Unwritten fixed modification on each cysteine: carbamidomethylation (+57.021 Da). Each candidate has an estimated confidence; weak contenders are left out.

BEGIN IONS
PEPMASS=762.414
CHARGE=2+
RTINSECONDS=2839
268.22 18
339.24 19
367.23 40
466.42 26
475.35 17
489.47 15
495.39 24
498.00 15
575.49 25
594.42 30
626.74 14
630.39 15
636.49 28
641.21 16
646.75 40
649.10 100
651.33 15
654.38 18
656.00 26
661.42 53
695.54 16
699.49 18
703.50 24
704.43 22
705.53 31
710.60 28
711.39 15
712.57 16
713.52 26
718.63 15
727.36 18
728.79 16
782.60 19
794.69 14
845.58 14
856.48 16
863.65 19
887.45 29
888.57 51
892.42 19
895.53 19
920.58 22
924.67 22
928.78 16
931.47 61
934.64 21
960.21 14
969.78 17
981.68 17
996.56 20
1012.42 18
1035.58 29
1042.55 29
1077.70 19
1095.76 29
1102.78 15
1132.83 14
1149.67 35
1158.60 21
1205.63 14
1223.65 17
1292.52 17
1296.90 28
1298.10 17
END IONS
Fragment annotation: y10²⁺ (575.49), b5 (636.49), y11²⁺ (649.10), y6 (661.42), y12²⁺ (705.53), b7-H2O (845.58), b7 (863.65), y8 (888.57), y9 (1035.58), y10 (1149.67)
Best candidate: NIFNFKVSQEGLK, probability 99%
Mods: none
Molecular formula: C70H110N18O20
Share of listed intensity explained: 26%
Backbone bonds with an ion: 6 of 12
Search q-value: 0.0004
From protein: Apolipoprotein B-100 (APOB, P04114)
Organism: Homo sapiens
Order not fixed by the main ion series: K6-V7, S8-K13

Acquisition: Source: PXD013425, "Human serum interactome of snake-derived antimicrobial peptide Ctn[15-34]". Organism: Homo sapiens. Cleaved with trypsin. Tandem mass spectra were obtained on LTQ Orbitrap Velos by means of CID fragmentation. Low-resolution MS/MS; allow 0.5 m/z on fragment masses.